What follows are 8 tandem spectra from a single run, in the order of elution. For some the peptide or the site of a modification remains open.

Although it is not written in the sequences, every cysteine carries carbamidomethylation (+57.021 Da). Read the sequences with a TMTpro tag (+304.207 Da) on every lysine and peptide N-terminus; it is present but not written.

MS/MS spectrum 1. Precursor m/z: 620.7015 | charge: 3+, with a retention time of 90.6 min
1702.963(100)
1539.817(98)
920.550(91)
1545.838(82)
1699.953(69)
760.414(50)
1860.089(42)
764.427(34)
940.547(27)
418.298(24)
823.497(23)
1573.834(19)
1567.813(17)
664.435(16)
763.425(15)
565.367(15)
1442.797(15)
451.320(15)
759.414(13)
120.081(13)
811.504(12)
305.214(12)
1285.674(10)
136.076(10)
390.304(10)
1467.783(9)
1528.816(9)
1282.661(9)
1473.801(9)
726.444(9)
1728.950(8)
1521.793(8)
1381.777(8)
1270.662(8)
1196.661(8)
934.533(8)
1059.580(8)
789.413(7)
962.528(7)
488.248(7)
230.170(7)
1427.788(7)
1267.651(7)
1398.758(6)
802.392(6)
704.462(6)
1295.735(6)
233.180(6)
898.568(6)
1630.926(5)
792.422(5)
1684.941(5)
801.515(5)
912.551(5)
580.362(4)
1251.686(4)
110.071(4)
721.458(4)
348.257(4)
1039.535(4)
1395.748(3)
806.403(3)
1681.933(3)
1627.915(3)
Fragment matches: 451.32 [y1]; 704.46 [y4]; 801.52 [y5]; 898.57 [y6]; 1196.66 [y8]; 1295.74 [y9]; 1442.80 [y10]; 418.30 [b1]; 565.37 [b2]; 664.44 [b3]; 811.50 [b4]; 962.53 [b5]; 1059.58 [b6]; 390.30 [a1]; 934.53 [a5]; 1860.09 [prec]; 120.08 [imm F]; 305.21 [whole tag]
Possible peptides: {"IFVFEPPPGVK plus a sodium ion in place of a proton (+21.982 Da), site not determined": "good"}
Taxon: Rattus norvegicus | Precursor neutral mass: 1859.083 Da

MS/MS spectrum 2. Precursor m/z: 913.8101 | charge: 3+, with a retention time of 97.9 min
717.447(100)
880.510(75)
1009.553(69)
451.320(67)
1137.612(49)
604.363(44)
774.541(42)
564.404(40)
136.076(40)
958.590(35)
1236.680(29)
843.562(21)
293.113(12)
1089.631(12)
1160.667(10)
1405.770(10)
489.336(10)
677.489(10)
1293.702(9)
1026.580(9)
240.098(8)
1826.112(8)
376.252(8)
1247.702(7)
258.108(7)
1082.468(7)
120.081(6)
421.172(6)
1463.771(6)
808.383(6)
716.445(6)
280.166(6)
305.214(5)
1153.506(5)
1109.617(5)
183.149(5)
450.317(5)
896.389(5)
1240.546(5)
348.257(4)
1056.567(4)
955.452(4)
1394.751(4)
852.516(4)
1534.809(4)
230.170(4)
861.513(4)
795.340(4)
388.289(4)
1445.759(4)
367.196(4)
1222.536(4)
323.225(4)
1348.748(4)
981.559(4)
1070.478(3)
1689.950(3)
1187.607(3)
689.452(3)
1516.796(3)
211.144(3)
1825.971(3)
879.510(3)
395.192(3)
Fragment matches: 451.32 [y1]; 564.40 [y2]; 677.49 [y3]; 774.54 [y4]; 1056.57 [y6]; 1187.61 [y7]; 376.25 [b1]; 489.34 [b2]; 604.36 [b3]; 717.45 [b4]; 880.51 [b5]; 1009.55 [b6]; 1137.61 [b7]; 1236.68 [b8]; 1293.70 [b9]; 1394.75 [b10]; 843.56 [y5-H3PO4]; 958.59 [y6-H3PO4]; 1089.63 [y7-H3PO4]; 1160.67 [y8-H3PO4]; 1247.70 [y9-H3PO4]; 1348.75 [y10-H3PO4]; 1405.77 [y11-H3PO4]; 1463.77 [b11-H2O]; 1534.81 [b12-H2O]; 348.26 [a1]; 689.45 [a4]; 852.52 [a5]; 981.56 [a6]; 1109.62 [a7]; 183.15 [PL-CO internal]; 211.14 [PL internal]; 240.10 [EQ-H2O internal]; 258.11 [EQ internal]; 293.11 [YE internal]; 421.17 [YEQ internal]; 136.08 [imm Y]; 305.21 [whole tag]
Possible peptides: {"AIDIYEQVGTSAMDS(ph)PLLK": "firm"}
Mods: phosphorylation on S15 | Elemental formula: C106[13C]14H198N23[15N]4O40PS | Mass error: -0.5 ppm | Bonds covered: 16 of 18 | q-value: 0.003 | Taxon: Rattus norvegicus | Precursor neutral mass: 2738.408 Da

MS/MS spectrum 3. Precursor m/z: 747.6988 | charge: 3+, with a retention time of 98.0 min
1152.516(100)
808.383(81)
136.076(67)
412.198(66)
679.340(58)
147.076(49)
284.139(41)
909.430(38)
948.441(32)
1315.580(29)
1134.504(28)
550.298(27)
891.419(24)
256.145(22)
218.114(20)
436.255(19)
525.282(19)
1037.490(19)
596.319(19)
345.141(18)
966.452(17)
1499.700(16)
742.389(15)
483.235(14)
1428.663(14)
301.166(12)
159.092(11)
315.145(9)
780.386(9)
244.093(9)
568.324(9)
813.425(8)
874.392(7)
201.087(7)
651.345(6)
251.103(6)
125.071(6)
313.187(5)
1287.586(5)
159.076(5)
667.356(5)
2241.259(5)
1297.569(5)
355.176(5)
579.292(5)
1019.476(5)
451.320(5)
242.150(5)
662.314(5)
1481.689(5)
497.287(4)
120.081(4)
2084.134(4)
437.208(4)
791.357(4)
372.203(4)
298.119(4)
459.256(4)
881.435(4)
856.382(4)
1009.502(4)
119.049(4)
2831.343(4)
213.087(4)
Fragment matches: 147.08 [y1]; 218.11 [y2]; 459.26 [y4]; 742.39 [y6]; 813.43 [y7]; 436.26 [b1]; 550.30 [b2]; 679.34 [b3]; 808.38 [b4]; 909.43 [b5]; 966.45 [b6]; 1037.49 [b7]; 1152.52 [b8]; 1315.58 [b9]; 1428.66 [b10]; 1499.70 [b11]; 201.09 [y2-NH3]; 313.19 [y3-H2O]; 662.31 [b3-NH3]; 791.36 [b4-NH3]; 891.42 [b5-H2O]; 948.44 [b6-H2O]; 1019.48 [b7-H2O]; 1134.50 [b8-H2O]; 1297.57 [b9-H2O]; 1481.69 [b11-H2O]; 651.35 [a3]; 780.39 [a4]; 881.44 [a5]; 1287.59 [a9]; 159.08 [TG internal]; 242.15 [QL internal]; 244.09 [NE internal]; 256.15 [PW-CO internal]; 284.14 [PW internal]; 315.15 [WQ internal]; 345.14 [TGAD internal]; 355.18 [APW internal]; 412.20 [PWQ internal]; 483.24 [APWQ internal]; 525.28 [PWQL internal]; 596.32 [PWQLA internal]; 136.08 [imm Y]; 159.09 [imm W]
Possible peptides: {"MNEETGADYLAPWQLAQ": "firm"}
Mods: only the fixed ones | Elemental formula: C93[13C]7H150N22[15N]2O32S | Mass error: +0.1 ppm | Bonds covered: 14 of 16 | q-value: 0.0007 | Precursor neutral mass: 2240.075 Da

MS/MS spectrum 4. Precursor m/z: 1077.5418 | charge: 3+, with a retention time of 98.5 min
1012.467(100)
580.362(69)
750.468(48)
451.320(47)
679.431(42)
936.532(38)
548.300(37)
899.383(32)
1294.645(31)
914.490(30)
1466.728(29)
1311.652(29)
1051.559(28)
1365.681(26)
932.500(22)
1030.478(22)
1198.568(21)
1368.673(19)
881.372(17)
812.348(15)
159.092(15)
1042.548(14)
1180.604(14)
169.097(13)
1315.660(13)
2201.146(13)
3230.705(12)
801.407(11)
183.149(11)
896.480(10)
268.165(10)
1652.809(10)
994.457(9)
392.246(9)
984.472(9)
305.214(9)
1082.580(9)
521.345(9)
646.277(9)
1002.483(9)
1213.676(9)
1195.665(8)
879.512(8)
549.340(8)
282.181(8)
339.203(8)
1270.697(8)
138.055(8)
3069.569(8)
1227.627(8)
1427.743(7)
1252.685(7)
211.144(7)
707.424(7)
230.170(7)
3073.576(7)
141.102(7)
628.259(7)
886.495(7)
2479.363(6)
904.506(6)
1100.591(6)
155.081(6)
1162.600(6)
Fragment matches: 451.32 [y1]; 580.36 [y2]; 679.43 [y3]; 750.47 [y4]; 879.51 [y5]; 936.53 [y6]; 1051.56 [y7]; 1180.60 [y8]; 1294.65 [y9]; 1365.68 [y10]; 1466.73 [y11]; 1652.81 [y12]; 2201.15 [y18]; 392.25 [b1]; 646.28 [b3]; 1030.48 [b7]; 1198.57 [b9]; 1311.65 [b10]; 1368.67 [b11]; 1162.60 [y8-H2O]; 548.30 [b3-H3PO4]; 812.35 [b5-H2O]; 899.38 [b6-H2O]; 932.50 [b7-H3PO4]; 1012.47 [b7-H2O]; 1100.59 [b9-H3PO4]; 1213.68 [b10-H3PO4]; 1270.70 [b11-H3PO4]; 1002.48 [a7]; 141.10 [PA-CO internal]; 155.08 [GP internal]; 169.10 [PA internal]; 183.15 [LP-CO internal]; 211.14 [LP internal]; 268.17 [LGP internal]; 282.18 [LPA internal]; 339.20 [PALG internal]; 549.34 [PALGPL internal]; 159.09 [imm W]; 305.21 [whole tag]
Possible peptides: {"SSS(ph)PSSLPALGPLWTANEDGEAVEK": "tentative", "SS(ph)SPSSLPALGPLWTANEDGEAVEK": "tentative"}
Taxon: Rattus norvegicus | Precursor neutral mass: 3229.604 Da

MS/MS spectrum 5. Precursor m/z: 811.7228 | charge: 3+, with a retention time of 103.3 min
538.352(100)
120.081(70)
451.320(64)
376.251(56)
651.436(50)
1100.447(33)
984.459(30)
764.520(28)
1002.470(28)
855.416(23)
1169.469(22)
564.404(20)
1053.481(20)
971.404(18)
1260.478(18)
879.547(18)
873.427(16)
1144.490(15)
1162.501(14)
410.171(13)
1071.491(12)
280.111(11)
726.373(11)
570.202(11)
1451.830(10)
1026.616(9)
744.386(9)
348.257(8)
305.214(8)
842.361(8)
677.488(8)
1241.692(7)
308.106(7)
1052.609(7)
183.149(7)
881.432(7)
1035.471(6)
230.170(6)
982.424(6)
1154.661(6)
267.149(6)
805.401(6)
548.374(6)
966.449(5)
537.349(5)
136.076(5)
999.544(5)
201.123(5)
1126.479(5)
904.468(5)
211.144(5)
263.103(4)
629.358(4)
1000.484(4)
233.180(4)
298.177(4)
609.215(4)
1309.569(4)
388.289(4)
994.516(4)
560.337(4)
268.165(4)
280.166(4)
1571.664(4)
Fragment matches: 451.32 [y1]; 538.35 [y2]; 651.44 [y3]; 764.52 [y4]; 879.55 [y5]; 1026.62 [y6]; 376.25 [b1]; 560.34 [b3]; 842.36 [b5]; 971.40 [b6]; 1100.45 [b7]; 1260.48 [b8]; 629.36 [b4-H3PO4]; 744.39 [b5-H3PO4]; 873.43 [b6-H3PO4]; 1002.47 [b7-H3PO4]; 1162.50 [b8-H3PO4]; 1309.57 [b9-H3PO4]; 1571.66 [b11-H3PO4]; 348.26 [a1]; 201.12 [LS internal]; 263.10 [FD internal]; 280.11 [CF-CO internal]; 308.11 [CF internal]; 410.17 [FFD internal]; 570.20 [CFFD internal]; 120.08 [imm F]; 305.21 [whole tag]
Possible peptides: {"APSS(ph)DEECFFDLLSK": "good"}
Mods: phosphorylation on S4 | Elemental formula: C92[13C]14H164N19[15N]4O37PS | Mass error: -0.1 ppm | Bonds covered: 12 of 14 | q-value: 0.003 | Taxon: Rattus norvegicus | Precursor neutral mass: 2432.147 Da

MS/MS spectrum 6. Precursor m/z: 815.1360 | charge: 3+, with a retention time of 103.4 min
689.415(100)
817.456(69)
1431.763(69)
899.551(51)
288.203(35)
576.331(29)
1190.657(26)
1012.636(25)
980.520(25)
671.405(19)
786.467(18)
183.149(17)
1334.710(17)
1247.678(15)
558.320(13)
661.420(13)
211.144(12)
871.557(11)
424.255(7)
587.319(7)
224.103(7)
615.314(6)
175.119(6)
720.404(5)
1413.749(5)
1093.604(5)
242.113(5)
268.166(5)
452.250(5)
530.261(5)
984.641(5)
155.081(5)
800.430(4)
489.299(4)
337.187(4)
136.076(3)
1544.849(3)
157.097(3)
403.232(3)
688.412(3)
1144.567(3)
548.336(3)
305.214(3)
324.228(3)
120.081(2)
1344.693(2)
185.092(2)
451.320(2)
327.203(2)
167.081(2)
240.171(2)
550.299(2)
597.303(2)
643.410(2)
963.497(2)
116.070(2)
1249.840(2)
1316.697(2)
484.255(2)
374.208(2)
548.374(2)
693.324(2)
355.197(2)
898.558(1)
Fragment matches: 175.12 [y1]; 288.20 [y2]; 403.23 [y3]; 550.30 [y4]; 720.40 [y6]; 817.46 [y7]; 980.52 [y8]; 1093.60 [y9]; 1190.66 [y10]; 1247.68 [y11]; 1334.71 [y12]; 1431.76 [y13]; 1544.85 [y14]; 489.30 [b2]; 576.33 [b3]; 689.42 [b4]; 786.47 [b5]; 899.55 [b6]; 1012.64 [b7]; 800.43 [y7-NH3]; 963.50 [y8-NH3]; 587.32 [y10-NH3²⁺]; 1316.70 [y12-H2O]; 1413.75 [y13-H2O]; 558.32 [b3-H2O]; 671.41 [b4-H2O]; 548.34 [a3]; 661.42 [a4]; 871.56 [a6]; 984.64 [a7]; 155.08 [GP internal]; 157.10 [PS-CO internal]; 167.08 [PS-H2O internal]; 183.15 [LP-CO internal]; 185.09 [PS internal]; 211.14 [LP internal]; 224.10 [PSG-H2O internal]; 242.11 [PSG internal]; 268.17 [GPI internal]; 324.23 [LPI internal]; 355.20 [LPSG internal]; 374.21 [PIY internal]; 452.25 [PSGPI internal]; 530.26 [PGLFD internal]; 615.31 [PSGPIY internal]; 120.08 [imm F]; 136.08 [imm Y]; 305.21 [whole tag]
Possible peptides: {"PSSLPILPSGPIYPGLFDIR": "firm"}
Mods: only the fixed ones | Elemental formula: C110[13C]7H184N24[15N]2O30 | Mass error: +0.6 ppm | Bonds covered: 17 of 19 | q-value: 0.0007 | Taxon: Rattus norvegicus | Precursor neutral mass: 2442.386 Da

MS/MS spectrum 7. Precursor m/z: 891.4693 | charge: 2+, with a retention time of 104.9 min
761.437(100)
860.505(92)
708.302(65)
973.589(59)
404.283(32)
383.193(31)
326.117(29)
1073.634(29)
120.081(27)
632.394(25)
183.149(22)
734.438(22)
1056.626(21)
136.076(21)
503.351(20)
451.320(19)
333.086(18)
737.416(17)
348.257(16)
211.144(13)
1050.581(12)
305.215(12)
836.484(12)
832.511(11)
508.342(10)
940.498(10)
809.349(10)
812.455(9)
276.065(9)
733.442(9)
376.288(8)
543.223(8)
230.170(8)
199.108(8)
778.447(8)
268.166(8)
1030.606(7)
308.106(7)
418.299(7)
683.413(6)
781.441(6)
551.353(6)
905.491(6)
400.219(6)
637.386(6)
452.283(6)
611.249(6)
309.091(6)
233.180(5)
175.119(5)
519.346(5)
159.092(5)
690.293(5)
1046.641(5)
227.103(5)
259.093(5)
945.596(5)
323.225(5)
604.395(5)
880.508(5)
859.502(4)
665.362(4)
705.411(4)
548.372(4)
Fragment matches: 326.12 [y2]; 611.25 [y5]; 708.30 [y6]; 809.35 [y7]; 404.28 [b1]; 503.35 [b2]; 632.39 [b3]; 761.44 [b4]; 860.51 [b5]; 973.59 [b6]; 308.11 [y2-H2O]; 690.29 [y6-H2O]; 1056.63 [b7-H2O]; 376.29 [a1]; 604.40 [a3]; 733.44 [a4]; 832.51 [a5]; 945.60 [a6]; 183.15 [PL-CO internal]; 199.11 [TP internal]; 211.14 [PL internal]; 259.09 [EE internal]; 268.17 [PLG internal]; 276.07 [DC internal]; 333.09 [GDC internal]; 383.19 [PLGD internal]; 543.22 [PLGDC internal]; 120.08 [imm F]; 305.22 [whole tag]
Possible peptides: {"VVEEVLTPLGDCF": "firm"}
Mods: only the fixed ones | Elemental formula: C74[13C]7H129N15[15N]2O25S | Mass error: -0.1 ppm | Bonds covered: 9 of 12 | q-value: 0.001 | Taxon: Rattus norvegicus | Precursor neutral mass: 1780.924 Da

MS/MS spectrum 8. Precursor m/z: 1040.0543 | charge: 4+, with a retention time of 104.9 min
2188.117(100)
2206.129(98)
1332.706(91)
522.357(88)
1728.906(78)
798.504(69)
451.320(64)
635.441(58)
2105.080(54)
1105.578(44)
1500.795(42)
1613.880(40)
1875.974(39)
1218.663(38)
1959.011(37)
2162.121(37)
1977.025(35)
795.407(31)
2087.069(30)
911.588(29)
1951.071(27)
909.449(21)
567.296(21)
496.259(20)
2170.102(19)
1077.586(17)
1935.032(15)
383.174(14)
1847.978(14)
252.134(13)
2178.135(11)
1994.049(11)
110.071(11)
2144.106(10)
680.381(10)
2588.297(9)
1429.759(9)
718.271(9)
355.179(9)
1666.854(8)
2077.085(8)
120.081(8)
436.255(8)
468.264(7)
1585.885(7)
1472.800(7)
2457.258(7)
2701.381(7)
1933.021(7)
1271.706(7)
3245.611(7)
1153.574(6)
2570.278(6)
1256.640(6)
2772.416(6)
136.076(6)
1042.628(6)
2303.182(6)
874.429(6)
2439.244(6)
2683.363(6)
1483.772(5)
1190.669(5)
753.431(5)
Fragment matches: 451.32 [y1]; 522.36 [y2]; 635.44 [y3]; 798.50 [y4]; 911.59 [y5]; 1042.63 [y6]; 1271.71 [y8]; 1951.07 [y15]; 436.26 [b1]; 753.43 [b4]; 1105.58 [b7]; 1218.66 [b8]; 1332.71 [b9]; 1429.76 [b10]; 1500.80 [b11]; 1613.88 [b12]; 1728.91 [b13]; 1875.97 [b14]; 1977.03 [b15]; 2105.08 [b16]; 2206.13 [b17]; 2303.18 [b18]; 2457.26 [b20]; 2588.30 [b21]; 2701.38 [b22]; 2772.42 [b23]; 3245.61 [b27]; 1483.77 [b11-NH3]; 1959.01 [b15-H2O]; 2087.07 [b16-H2O]; 2188.12 [b17-H2O]; 2439.24 [b20-H2O]; 2570.28 [b21-H2O]; 2683.36 [b22-H2O]; 1077.59 [a7]; 1190.67 [a8]; 1472.80 [a11]; 1585.89 [a12]; 1847.98 [a14]; 2077.09 [a16]; 2178.14 [a17]; 252.13 [PPG internal]; 383.17 [PPGM internal]; 496.26 [PPGML internal]; 567.30 [PPGMLA internal]; 110.07 [imm H]; 120.08 [imm F]; 136.08 [imm Y]
Possible peptides: {"MLGFTNHINPALDFTQTPPGMLALDNMLYLAK isolated at M+1": "firm"}
Mods: only the fixed ones | Elemental formula: C177[13C]14H301N41[15N]4O51S3 | Bonds covered: 25 of 31 | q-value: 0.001 | Taxon: Rattus norvegicus | Precursor neutral mass: 4156.188 Da (M+1 peak)

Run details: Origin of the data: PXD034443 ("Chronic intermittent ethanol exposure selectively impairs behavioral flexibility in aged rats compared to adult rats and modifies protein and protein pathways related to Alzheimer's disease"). Biological source: Rattus norvegicus. The sample was digested using trypsin. Instrument = Q Exactive HF.